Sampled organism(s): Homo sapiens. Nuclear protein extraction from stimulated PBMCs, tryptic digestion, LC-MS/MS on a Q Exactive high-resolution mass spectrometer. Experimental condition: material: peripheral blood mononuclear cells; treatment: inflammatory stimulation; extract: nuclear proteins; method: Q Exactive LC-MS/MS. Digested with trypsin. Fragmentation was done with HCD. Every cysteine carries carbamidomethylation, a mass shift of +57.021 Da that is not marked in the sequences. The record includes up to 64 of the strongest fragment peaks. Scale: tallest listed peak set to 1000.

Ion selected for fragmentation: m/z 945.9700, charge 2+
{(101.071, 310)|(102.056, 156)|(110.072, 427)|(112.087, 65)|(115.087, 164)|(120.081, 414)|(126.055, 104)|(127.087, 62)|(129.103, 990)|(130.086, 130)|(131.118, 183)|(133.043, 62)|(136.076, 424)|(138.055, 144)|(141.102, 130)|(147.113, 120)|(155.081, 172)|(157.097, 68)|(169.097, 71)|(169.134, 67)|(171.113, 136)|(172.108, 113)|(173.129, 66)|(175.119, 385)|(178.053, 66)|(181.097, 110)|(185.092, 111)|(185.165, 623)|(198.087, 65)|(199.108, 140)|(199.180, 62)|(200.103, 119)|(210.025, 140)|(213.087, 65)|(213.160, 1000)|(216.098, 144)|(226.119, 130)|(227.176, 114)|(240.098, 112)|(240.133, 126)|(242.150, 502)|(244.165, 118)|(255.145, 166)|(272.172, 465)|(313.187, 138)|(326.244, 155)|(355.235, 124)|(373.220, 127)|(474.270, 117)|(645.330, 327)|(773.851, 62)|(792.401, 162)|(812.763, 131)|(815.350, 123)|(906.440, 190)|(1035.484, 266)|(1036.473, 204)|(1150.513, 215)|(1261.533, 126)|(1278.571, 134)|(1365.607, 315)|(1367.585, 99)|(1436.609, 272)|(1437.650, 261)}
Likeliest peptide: VLLQASQDENFGNTTPR isolated at M+1
Match confidence: high
PTMs: none; Elemental formula: C80H128N24O29; Calculated monoisotopic mass: 1888.9279 Da; Share of listed intensity explained: 58%; Bonds covered: 13 of 16; Protein: Nuclear pore complex protein Nup107 (NUP107, P57740); Protein positions: 32-48; Species: Homo sapiens
Labelled peaks: 101.071 [immonium Q] | 102.056 [immonium E] | 112.087 [immonium R-NH3] | 120.081 [immonium F] | 171.113 [int. TP-CO] | 172.108 [int. QA-CO] | 175.119 [y_1] | 181.097 [int. TP-H2O] | 185.165 [a_2] | 198.087 [int. SQ-H2O] | 199.108 [int. TP] | 199.180 [int. LL-CO] | 200.103 [int. QA] | 213.160 [b_2] | 216.098 [int. SQ] | 227.176 [int. LL] | 242.150 [int. LQ] | 255.145 [y_2-NH3] | 272.172 [y_2] | 313.187 [int. LQA] | 326.244 [b_3] | 355.235 [int. LLQ] | 373.220 [y_3] | 474.270 [y_4] | 645.330 [y_6] | 773.851 [y_14-H2O 2+] | 792.401 [y_7] | 906.440 [y_8] | 1035.484 [y_9] | 1150.513 [y_10] | 1278.571 [y_11] | 1365.607 [y_12]